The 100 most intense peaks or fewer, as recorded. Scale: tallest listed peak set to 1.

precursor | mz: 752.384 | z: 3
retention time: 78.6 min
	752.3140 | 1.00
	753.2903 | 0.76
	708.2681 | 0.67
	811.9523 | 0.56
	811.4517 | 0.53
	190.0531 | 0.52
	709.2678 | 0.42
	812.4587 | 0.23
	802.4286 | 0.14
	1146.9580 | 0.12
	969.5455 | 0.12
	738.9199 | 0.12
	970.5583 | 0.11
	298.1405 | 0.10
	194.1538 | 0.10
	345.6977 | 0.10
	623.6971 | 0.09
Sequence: [Acetyl]-M[Oxidation]ESVEPPVKDGILYQQHVK
Confidence: 0.60
Peak labels: 811.9523 y14²⁺ 13C, 811.4517 y14²⁺, 190.0531 b1, 812.4587 y14²⁺ 13C2, 802.4286 y6

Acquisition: This one is from Mus musculus. Cleaved with trypsin. The peptide ions were fragmented by HCD; the mass spectrometer was Orbitrap Exploris 480.